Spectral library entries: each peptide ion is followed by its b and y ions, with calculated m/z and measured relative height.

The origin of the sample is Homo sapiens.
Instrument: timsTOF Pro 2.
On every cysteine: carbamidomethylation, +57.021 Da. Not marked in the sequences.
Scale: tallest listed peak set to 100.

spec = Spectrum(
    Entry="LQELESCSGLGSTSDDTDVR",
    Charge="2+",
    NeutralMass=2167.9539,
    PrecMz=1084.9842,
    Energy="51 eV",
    mz_values=[242.150, 274.187, 371.193, 389.214, 484.277, 490.262, 605.289, 613.319, 700.351, 720.316, 807.348, 860.382, 908.396, 947.414, 995.428, 1004.435, 1052.449, 1117.519, 1165.533, 1174.541, 1222.555, 1261.573, 1309.587, 1469.617, 1556.649],
    intensity_values=[38, 52, 100, 24, 71, 50, 57, 86, 48, 46, 28, 38, 30, 26, 27, 13, 65, 50, 16, 27, 40, 21, 28, 31, 29],
    label=["b2", "y2", "b3", "y3", "b4", "y4", "y5", "b5", "b6", "y6", "y7", "b7", "y8", "b8", "y9", "b9", "y10", "b10", "y11", "b11", "y12", "b12", "y13", "y14", "y15"]
)

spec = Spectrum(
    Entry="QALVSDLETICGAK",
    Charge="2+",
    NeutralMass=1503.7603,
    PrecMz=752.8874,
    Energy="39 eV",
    mz_values=[313.187, 412.255, 499.287, 649.334, 727.398, 778.376, 891.460, 1006.487, 1093.519, 1192.588, 1305.672],
    intensity_values=[35, 97, 8, 100, 48, 51, 67, 81, 42, 82, 53],
    label=["b3", "b4", "b5", "y6", "b7", "y7", "y8", "y9", "y10", "y11", "y12"]
)

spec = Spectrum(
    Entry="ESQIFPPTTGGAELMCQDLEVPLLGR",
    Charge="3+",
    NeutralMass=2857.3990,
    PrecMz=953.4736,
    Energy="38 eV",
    mz_values=[345.140, 345.224, 458.225, 570.325, 605.293, 654.430, 702.346, 715.860, 783.472, 900.446, 1011.583, 1127.564, 1139.642],
    intensity_values=[42, 95, 95, 47, 94, 99, 100, 48, 41, 44, 55, 89, 48],
    label=["b3", "y3", "b4", "y10²⁺", "b5", "y6", "b6", "y12²⁺", "y7", "b8", "y9", "y21²⁺", "y10"]
)

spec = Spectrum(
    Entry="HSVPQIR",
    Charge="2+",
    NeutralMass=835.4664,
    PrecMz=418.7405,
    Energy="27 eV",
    mz_values=[288.203, 324.167, 421.219, 513.314, 549.278, 612.383, 699.415],
    intensity_values=[100, 52, 66, 73, 60, 52, 24],
    label=["y2", "b3", "b4", "y4", "b5", "y5", "y6"]
)

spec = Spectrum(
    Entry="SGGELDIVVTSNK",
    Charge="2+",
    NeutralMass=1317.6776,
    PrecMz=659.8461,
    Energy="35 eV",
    mz_values=[331.125, 449.235, 647.372, 875.483, 988.567, 1174.631],
    intensity_values=[90, 71, 76, 57, 100, 55],
    label=["b4", "y4", "y6", "y8", "y9", "y11"]
)

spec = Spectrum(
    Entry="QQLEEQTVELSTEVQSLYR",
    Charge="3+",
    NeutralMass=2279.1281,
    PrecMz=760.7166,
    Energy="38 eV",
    mz_values=[257.124, 451.266, 499.251, 538.298, 628.294, 666.357, 756.352, 765.425, 857.400, 894.468, 956.468, 995.516, 1082.548, 1085.511, 1195.632, 1198.595, 1324.674],
    intensity_values=[70, 100, 44, 97, 74, 61, 59, 62, 38, 51, 11, 72, 26, 12, 41, 46, 51],
    label=["b2", "y3", "b4", "y4", "b5", "y5", "b6", "y6", "b7", "y7", "b8", "y8", "y9", "b9", "y10", "b10", "y11"]
)

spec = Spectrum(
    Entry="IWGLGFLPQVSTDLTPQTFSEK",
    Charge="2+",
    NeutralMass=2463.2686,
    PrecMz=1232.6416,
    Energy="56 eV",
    mz_values=[300.171, 357.192, 363.187, 470.276, 510.256, 527.298, 611.304, 674.366, 787.450, 836.415, 884.503, 937.463, 1012.561, 1050.547, 1111.630, 1165.573, 1198.662, 1299.710, 1353.653, 1527.821, 1677.833],
    intensity_values=[69, 56, 43, 62, 35, 32, 63, 46, 73, 100, 35, 27, 25, 35, 45, 14, 13, 50, 6, 21, 26],
    label=["b2", "b3", "y3", "b4", "y4", "b5", "y5", "b6", "b7", "y7", "b8", "y8", "b9", "y9", "b10", "y10", "b11", "b12", "y12", "b14", "y15"]
)

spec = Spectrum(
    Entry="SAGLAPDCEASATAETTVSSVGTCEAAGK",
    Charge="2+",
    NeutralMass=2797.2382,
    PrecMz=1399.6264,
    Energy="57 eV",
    mz_values=[346.208, 400.219, 612.299, 635.282, 793.351, 892.419, 972.409, 979.451, 1066.483, 1130.478, 1165.552, 1367.647],
    intensity_values=[35, 52, 100, 19, 38, 40, 19, 91, 78, 48, 38, 6],
    label=["y4", "b5", "b7", "y6", "y8", "y9", "b10", "y10", "y11", "b12", "y12", "y14"]
)

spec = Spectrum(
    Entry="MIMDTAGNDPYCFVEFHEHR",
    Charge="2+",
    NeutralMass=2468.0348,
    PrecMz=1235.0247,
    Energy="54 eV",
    mz_values=[376.172, 441.220, 663.284, 725.348, 854.390, 949.375, 953.459, 1209.491, 1520.674],
    intensity_values=[55, 32, 100, 21, 33, 68, 34, 21, 27],
    label=["b3", "y3", "b6", "y5", "y6", "b9", "y7", "b11", "y11"]
)

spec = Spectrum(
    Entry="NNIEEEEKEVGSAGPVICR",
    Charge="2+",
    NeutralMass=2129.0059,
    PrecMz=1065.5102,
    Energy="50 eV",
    mz_values=[644.355, 701.376, 772.413, 916.467, 1015.535],
    intensity_values=[100, 80, 23, 76, 10],
    label=["y5", "y6", "y7", "y9", "y10"]
)

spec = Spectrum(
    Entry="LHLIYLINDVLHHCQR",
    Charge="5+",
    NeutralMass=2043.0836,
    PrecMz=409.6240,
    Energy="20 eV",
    mz_values=[251.150, 364.234, 369.167, 425.709, 475.243, 477.318, 532.756, 589.778, 600.267, 640.382, 646.320, 753.466, 866.550],
    intensity_values=[62, 51, 100, 56, 64, 42, 48, 76, 65, 39, 52, 48, 44],
    label=["b2", "b3", "y5²⁺", "y6²⁺", "y7²⁺", "b4", "y8²⁺", "y9²⁺", "y4", "b5", "y10²⁺", "b6", "b7"]
)

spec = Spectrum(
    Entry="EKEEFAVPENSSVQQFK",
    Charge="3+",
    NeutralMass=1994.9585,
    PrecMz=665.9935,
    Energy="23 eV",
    mz_values=[422.240, 469.241, 530.253, 550.298, 582.288, 631.822, 663.298, 667.341, 734.336, 736.399, 787.870, 823.431, 833.404, 937.474, 1066.516, 1163.569, 1347.606],
    intensity_values=[5, 15, 19, 22, 100, 21, 14, 25, 45, 14, 22, 21, 31, 12, 16, 17, 9],
    label=["y3", "y8²⁺", "b9²⁺", "y4", "y10²⁺", "y11²⁺", "b5", "y12²⁺", "b6", "y6", "b14²⁺", "y7", "b7", "y8", "y9", "y10", "b12"]
)

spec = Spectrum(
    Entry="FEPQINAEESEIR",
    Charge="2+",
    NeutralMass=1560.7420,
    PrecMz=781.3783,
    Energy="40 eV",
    mz_values=[288.203, 504.278, 633.320, 762.363, 833.400, 929.436, 947.443, 1060.527, 1188.585, 1285.638],
    intensity_values=[53, 91, 35, 69, 58, 59, 72, 43, 57, 100],
    label=["y2", "y4", "y5", "y6", "y7", "b8", "y8", "y9", "y10", "y11"]
)